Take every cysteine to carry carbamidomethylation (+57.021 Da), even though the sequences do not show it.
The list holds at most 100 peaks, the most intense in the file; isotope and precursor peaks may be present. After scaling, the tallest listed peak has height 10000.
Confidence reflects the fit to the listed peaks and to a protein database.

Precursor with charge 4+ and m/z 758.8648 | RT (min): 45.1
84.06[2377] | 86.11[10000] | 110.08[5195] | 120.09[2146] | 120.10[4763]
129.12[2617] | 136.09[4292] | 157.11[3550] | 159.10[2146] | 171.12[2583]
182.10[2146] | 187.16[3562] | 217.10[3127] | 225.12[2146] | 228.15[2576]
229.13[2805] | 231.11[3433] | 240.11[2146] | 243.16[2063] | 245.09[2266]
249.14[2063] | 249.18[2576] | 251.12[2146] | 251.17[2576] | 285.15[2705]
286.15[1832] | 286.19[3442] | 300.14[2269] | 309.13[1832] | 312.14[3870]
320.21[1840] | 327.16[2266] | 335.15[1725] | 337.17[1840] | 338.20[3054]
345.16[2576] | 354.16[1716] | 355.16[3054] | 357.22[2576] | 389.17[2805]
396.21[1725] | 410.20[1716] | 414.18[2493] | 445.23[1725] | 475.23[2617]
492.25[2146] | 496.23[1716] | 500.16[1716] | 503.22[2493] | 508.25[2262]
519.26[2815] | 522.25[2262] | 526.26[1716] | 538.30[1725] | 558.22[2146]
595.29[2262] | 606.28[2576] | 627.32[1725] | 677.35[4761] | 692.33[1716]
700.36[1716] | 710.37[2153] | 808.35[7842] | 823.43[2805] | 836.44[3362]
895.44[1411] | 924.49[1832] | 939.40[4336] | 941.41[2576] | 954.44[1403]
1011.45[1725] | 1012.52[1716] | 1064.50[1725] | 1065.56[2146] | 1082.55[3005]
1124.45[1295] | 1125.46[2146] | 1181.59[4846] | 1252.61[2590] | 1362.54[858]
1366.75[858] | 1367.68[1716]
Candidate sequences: {"GVELSSHLTSAVALIGDEQNAMMANWMR picked at isotope +1": "good"}
Modified residues: none
Chemical formula: C128H207N37O42S3
Calculated monoisotopic mass: 3030.4361 Da
Residues whose order the peaks leave open: G1-E3, L4-H7, S10-A11, L14-Q19, N20-A21, M23-A24, W26-R28
Matched peaks: {"808.35": "y6", "1181.59": "b12", "939.40": "y7", "1082.55": "b11", "823.43": "b8", "129.12": "imm(R)", "475.23": "y3-NH3", "1252.61": "b13", "606.28": "y4", "710.37": "b7", "492.25": "y3", "1125.46": "y9 iso1", "286.15": "b3", "924.49": "b9", "1064.50": "b11-H2O", "692.33": "b7-H2O", "1124.45": "y9"}

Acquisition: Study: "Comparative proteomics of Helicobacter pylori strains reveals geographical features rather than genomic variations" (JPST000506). Conditions of this sample: organism: Helicobacter pylori. Proteins were cut into peptides with trypsin.